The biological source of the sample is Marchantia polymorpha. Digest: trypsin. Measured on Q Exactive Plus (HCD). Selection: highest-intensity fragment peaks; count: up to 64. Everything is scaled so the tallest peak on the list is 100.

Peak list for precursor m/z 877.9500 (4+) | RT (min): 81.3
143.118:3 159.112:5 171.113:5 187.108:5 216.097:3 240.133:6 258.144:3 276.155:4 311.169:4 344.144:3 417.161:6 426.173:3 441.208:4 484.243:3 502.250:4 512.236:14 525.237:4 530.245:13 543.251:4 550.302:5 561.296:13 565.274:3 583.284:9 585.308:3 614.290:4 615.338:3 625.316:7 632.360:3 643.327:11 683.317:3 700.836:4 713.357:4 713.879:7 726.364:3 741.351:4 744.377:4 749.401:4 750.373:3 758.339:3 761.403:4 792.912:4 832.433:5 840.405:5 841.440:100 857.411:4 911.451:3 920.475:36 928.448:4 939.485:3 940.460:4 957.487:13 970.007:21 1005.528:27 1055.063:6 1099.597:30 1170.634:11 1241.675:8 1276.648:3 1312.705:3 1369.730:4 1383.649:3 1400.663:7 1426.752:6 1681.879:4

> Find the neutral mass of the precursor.
Multiplying (m/z − 1.00728) by 4 gives a neutral mass of 3507.771 Da.

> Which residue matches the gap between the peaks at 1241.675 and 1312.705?
It works out to 71.030, which fits alanine (A) (residue mass 71.037).

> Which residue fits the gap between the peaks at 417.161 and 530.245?
The distance between the peaks is 113.084, which fits the residue mass of leucine or isoleucine (L/I), 113.084.

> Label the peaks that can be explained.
{"y2 +EK": 276.155, "y5 +KVE": 632.360, "y6 +E": 761.403, "y10": 1099.597, "y10^2+": 550.302, "y11 +A": 1170.634, "y12 +A": 1241.675, "y13 +A": 1312.705, "y14 +G": 1369.730, "y15 +G": 1426.752, "y15^2+": 713.879, "y16^2+ +A": 749.401, "y17^2+ +S": 792.912, "y18 +P": 1681.879, "y18^2+": 841.440, "y18^3+": 561.296, "y20^2+ +SA": 920.475, "y21^2+ +V": 970.007, "y22^2+ +A": 1005.528, "y23^2+ +V": 1055.063, "y29^3+": 832.433, "y30^2+ +G": 1276.648, "b2 +SV": 187.108, "b4 +DD": 417.161, "b5 +L": 530.245, "b6 +I": 643.327, "b7 +T": 744.377, "b9 +NV": 957.487, "b16": 1400.663, "y2-H2O": 258.144, "y5-NH3": 615.338, "b5-H2O": 512.236, "b6-H2O": 625.316, "b7-H2O": 726.364, "b8-H2O": 840.405, "b9-H2O": 939.485, "b9-NH3": 940.460, "a2": 159.112, "a5": 502.250, "int. AV-CO": 143.118, "int. AV": 171.113, "int. TN": 216.097, "int. AAP": 240.133, "int. AAAP": 311.169, "int. DDL": 344.144, "int. PSAGGA": 441.208}

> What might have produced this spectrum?
SVDDLITNVGSGGGGAVAVSAPSAGGAAAPAAVEKVEEK 99%

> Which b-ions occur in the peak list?
b2, b4, b5, b6, b7, b9 and b16.